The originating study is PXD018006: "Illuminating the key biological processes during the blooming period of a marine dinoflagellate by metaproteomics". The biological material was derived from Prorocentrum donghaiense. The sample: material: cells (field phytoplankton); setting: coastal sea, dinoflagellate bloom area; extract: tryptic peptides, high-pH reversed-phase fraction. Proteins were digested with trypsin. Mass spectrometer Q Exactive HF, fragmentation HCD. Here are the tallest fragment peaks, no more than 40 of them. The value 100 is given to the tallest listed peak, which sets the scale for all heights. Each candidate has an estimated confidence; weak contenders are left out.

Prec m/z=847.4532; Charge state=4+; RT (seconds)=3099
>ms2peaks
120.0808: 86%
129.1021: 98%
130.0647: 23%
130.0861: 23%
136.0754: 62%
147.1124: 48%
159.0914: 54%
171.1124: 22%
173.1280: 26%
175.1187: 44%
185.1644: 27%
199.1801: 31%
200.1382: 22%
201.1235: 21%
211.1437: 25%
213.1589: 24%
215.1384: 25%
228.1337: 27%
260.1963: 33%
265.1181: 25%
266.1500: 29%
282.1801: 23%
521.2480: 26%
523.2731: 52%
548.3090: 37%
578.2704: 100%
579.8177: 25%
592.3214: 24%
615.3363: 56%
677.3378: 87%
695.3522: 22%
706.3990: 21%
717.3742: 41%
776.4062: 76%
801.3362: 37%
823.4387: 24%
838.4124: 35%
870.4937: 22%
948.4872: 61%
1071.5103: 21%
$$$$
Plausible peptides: {"NGAHLVVAADPLALVAAKPPSEFGADVVVGSMQR": "high"}
Mods: none | Elemental formula: C150H244N42O45S | Theoretical neutral mass: 3385.7816 Da | Precursor error: +0.6 ppm | Share of listed intensity explained: 52% | Protein: glycine dehydrogenase (aminomethyl-transferring) (PCOR1329_LOCUS85462, A0ABN9YGG9) | Neutral mass: 3385.784 Da | Order not fixed by the main ion series: N1-V6, V7-D10, L14-K18, P19-V27, S31-Q33
Annotation: immonium F (120.0808), internal VA (171.1124), y(1) (175.1187), internal LV-CO (185.1644), internal AK (200.1382), internal PL (211.1437), internal LV (213.1589), internal PLA (282.1801), y(4) (521.2480), b(11)(2+) (523.2731), y(5) (578.2704), b(12)(2+) (579.8177), b(6) (592.3214), b(13)(2+) (615.3363), y(6) (677.3378), y(7) (776.4062), y(16)(2+) (838.4124), b(10) (948.4872)